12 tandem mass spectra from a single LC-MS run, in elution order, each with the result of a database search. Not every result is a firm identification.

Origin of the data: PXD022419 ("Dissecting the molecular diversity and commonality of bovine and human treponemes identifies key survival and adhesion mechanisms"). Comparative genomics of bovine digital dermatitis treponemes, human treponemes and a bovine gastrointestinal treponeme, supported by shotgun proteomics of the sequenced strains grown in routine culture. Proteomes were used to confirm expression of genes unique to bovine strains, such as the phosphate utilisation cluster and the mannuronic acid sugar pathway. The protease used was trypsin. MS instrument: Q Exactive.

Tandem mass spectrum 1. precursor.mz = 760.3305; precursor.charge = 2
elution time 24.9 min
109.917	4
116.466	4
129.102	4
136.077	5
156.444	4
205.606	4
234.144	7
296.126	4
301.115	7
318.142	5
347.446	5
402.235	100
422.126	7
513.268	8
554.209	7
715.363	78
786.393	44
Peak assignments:
402.235	y4
715.363	y7
786.393	y8
513.268	y5-18
234.144	y2
301.115	b3
129.102	y1-18
Leading candidate: ADNC(cam)C(cam)IAPSEPASK
How sure: 0.90

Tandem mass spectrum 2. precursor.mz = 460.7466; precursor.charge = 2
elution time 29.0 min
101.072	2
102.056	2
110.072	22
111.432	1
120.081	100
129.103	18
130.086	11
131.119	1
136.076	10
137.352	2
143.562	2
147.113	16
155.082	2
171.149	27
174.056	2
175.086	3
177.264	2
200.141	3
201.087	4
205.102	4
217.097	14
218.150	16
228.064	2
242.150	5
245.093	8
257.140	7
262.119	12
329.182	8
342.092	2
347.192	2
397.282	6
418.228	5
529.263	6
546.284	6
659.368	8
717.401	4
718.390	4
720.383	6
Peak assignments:
120.081	immonium F
129.103	y1-18
218.150	y2
147.113	y1
262.119	b2
130.086	y1-17
659.368	y6
245.093	b2-17
329.182	y3-18
546.284	y5
529.263	y5-17
418.228	y4
242.150	int. LQ
201.087	int. AE
200.141	y2-18
347.192	y3
102.056	immonium E
101.072	immonium Q
Leading candidate: FNLQAEAK
How sure: 0.99

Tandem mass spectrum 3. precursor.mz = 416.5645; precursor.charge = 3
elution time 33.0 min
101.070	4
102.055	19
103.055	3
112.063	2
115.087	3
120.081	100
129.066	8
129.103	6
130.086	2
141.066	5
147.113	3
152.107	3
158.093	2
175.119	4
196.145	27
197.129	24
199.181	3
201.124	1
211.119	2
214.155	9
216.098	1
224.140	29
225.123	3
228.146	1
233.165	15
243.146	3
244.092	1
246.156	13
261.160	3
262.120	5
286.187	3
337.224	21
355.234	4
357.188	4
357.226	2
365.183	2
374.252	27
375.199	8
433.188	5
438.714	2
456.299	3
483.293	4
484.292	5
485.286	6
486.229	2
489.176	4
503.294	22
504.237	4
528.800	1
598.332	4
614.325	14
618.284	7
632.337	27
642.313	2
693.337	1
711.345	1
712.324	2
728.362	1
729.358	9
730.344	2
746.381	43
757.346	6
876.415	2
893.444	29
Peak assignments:
120.081	immonium F
746.381	y6
224.140	b2-18
893.444	y7
632.337	y5
374.252	y3
503.294	y4
337.224	b3-18
102.055	immonium E
233.165	int. IF-28
614.325	y5-18
214.155	a2
729.358	y6-17
485.286	y4-18
129.103	y1-18
262.120	int. FN
484.292	b4-18
355.234	b3
101.070	a1
598.332	b5-18
357.188	int. EAR
261.160	int. IF
243.146	y4-18(2+)
147.113	y1
286.187	y2-17
225.123	b2-17
357.226	y3-17
876.415	y7-17
438.714	y7-17(2+)
486.229	int. EEAR
130.086	y1-17
365.183	y6-17(2+)
216.098	int. NE-28
228.146	int. AR
728.362	b6-17
244.092	int. NE
Leading candidate: QLIFNEEARK
How sure: 0.50
Close rivals: QLLFNEEARK [0.50]
These differ only by I and L, which have the same mass.

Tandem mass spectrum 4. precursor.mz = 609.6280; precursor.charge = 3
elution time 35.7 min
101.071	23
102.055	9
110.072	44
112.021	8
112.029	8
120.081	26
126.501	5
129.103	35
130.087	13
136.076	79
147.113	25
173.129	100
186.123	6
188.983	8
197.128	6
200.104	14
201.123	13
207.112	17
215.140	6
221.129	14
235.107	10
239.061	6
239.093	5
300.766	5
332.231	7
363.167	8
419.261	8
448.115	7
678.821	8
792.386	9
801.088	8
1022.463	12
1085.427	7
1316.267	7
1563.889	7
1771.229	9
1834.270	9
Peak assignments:
173.129	a2
136.076	immonium Y
129.103	y1-18
147.113	y1
101.071	immonium Q
207.112	int. YA-28
200.104	int. AQ
130.087	y1-17
201.123	b2
1022.463	y9
235.107	int. YA
792.386	y7
102.055	immonium E
363.167	int. YAQ
419.261	y4
332.231	y3
186.123	int. GK
Leading candidate: SLYAQLETEEDESGKK
How sure: 0.90

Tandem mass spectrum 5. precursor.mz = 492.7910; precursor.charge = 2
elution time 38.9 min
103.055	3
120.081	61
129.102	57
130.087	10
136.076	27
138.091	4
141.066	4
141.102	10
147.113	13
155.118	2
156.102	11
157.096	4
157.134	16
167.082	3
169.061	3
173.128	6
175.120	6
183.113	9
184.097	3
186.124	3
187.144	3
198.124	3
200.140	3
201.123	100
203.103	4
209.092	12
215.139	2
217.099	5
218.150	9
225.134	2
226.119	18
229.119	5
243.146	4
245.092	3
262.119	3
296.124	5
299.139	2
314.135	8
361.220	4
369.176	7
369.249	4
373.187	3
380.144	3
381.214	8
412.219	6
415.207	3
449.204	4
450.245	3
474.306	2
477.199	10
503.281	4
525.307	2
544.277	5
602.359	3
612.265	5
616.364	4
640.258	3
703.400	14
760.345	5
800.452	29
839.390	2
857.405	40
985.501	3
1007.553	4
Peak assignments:
129.102	y1-18
800.452	y7
157.134	a2
703.400	y6
147.113	y1
130.087	y1-17
616.364	y5
503.281	y4
Leading candidate: ALPSINIEK
How sure: 0.90
Another precursor seems to contribute: DLFNKPSEYYAK (3+), giving y2 218.150, b2 229.119, y3 381.214, y4 544.277, y6 760.345, y7 857.405, y8 985.501

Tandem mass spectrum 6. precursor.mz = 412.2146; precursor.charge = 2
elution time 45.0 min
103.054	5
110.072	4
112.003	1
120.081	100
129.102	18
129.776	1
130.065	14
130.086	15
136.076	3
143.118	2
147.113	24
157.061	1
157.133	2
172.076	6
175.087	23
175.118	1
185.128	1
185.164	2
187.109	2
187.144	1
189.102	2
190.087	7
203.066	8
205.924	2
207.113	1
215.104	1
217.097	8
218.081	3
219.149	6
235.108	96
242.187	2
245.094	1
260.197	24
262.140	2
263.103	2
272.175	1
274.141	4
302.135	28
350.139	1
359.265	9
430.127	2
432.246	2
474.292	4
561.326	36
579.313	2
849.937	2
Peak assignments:
120.081	immonium F
235.108	a2
561.326	y5
302.135	int. SDV
147.113	y1
260.197	y2
129.102	y1-18
130.086	y1-17
359.265	y3
203.066	int. SD
474.292	y4
187.109	int. DV-28
242.187	y2-18
263.103	b2
350.139	b3
245.094	b2-18
215.104	int. DV
Leading candidate: DFSDVLK
How sure: 0.98

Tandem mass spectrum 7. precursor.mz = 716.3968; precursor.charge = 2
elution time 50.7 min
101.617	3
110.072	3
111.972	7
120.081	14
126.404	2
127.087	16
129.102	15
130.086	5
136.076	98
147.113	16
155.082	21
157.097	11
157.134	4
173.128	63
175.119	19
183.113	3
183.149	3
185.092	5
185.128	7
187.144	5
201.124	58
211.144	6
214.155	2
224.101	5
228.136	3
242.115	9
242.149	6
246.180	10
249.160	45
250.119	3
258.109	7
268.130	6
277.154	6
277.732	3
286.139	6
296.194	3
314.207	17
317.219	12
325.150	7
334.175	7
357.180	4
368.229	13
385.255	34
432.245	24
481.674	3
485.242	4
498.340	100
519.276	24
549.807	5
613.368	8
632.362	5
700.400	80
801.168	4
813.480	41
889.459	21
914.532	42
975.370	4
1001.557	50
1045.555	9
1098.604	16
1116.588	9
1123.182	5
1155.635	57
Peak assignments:
498.340	y4
136.076	immonium Y
700.400	y6
173.128	int. IS-28
201.124	int. IS
1155.635	y11
1001.557	y9
249.160	a2
914.532	y8
813.480	y7
385.255	y3
155.082	int. GP
175.119	y1
127.087	int. GP-28
1098.604	y10
368.229	y3-17
157.097	int. PS-28
242.115	int. GPS
613.368	y5
334.175	b3
277.154	b2
211.144	int. IP
268.130	int. PST-18
286.139	int. PST
185.092	int. PS
549.807	y10(2+)
224.101	int. GPS-18
183.149	int. IP-28
183.113	int. IS-18
Leading candidate: LYGPSTISDIPIR
How sure: 0.99

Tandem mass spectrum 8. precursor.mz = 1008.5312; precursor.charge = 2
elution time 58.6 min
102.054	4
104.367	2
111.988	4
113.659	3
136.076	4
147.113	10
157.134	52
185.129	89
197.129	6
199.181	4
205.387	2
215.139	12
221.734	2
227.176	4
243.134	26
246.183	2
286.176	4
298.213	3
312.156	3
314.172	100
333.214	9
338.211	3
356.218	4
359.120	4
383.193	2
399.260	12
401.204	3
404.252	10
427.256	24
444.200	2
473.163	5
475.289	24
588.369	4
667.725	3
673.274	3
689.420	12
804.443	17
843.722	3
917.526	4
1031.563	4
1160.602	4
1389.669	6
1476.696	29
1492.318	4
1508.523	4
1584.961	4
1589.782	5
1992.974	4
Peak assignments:
314.172	b3
185.129	b2
157.134	a2
1476.696	y14
243.134	int. LE
475.289	y5
427.256	b4
804.443	y8
399.260	a4
215.139	int. TI
689.420	y7
404.252	y4
147.113	y1
333.214	y3
197.129	int. TI-18
1389.669	y13
473.163	int. NDEN
1589.782	y15
102.054	immonium E
199.181	int. II-28
286.176	a3
1160.602	y11
227.176	int. II
356.218	int. LEI
588.369	y6
359.120	int. NDE
1031.563	y10
917.526	y9
401.204	int. DTIA
338.211	int. LEI-18
246.183	y2
Leading candidate: ALEIISNDENIDTIAASVK
How sure: 0.99

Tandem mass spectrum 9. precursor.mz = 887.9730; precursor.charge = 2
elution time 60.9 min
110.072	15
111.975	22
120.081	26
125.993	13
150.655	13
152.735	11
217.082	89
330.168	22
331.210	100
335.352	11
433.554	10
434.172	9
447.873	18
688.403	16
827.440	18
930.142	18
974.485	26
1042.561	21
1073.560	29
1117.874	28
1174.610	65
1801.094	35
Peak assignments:
331.210	y3
217.082	b2
1174.610	y11
1073.560	y10
120.081	immonium F
330.168	b3
827.440	y8
Leading candidate: SEILSATVFGNPIDGVR
How sure: 0.90

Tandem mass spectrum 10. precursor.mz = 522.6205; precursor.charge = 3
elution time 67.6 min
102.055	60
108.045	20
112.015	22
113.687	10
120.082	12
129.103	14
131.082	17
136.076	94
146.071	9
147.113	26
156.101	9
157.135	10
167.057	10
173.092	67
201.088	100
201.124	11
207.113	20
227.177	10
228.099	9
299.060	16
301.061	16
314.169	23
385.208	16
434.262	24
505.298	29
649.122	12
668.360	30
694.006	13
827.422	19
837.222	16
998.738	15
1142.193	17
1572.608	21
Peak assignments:
201.088	b2
136.076	immonium Y
173.092	a2
102.055	immonium E
668.360	y6
505.298	y5
147.113	y1
434.262	y4
314.169	b3
129.103	y1-18
201.124	int. IS
227.177	int. LL
Leading candidate: AELLAEISAYASSIK
How sure: 0.90

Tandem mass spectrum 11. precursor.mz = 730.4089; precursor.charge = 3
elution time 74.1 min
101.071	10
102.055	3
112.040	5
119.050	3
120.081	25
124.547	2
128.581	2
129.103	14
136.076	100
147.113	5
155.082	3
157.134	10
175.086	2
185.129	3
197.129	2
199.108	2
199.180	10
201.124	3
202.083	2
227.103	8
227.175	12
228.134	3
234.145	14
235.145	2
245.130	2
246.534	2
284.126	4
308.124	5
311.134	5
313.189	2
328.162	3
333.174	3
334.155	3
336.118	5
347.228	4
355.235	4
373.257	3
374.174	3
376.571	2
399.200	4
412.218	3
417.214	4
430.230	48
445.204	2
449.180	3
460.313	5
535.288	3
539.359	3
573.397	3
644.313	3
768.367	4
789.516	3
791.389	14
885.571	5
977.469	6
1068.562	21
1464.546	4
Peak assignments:
136.076	immonium Y
234.145	y2
129.103	y1-18
227.175	b2
199.180	a2
101.071	immonium Q
885.571	y8
460.313	y4
147.113	y1
347.228	y3
355.235	int. QIL
328.162	int. QAQ
573.397	y5
102.055	immonium E
313.189	int. AQI
Leading candidate: LLNSEDIEYVQAQILLISK
How sure: 0.90

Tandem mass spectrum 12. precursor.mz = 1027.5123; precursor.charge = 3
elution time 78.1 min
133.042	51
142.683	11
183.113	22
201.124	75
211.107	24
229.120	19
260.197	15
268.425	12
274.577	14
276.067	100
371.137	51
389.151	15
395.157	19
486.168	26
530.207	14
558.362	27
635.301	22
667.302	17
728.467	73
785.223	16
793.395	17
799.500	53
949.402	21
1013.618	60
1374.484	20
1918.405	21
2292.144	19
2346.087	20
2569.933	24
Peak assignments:
276.067	int. C(cam)D
201.124	a2
728.467	y7
1013.618	y10
799.500	y8
371.137	b3-18
133.042	immonium C(cam)
558.362	y5
486.168	b4-18
211.107	b2-18
229.120	b2
260.197	y2
389.151	b3
Leading candidate: EVC(cam)DIPVWHDDAQGTAC(cam)ITLAGLLNALK
How sure: 0.90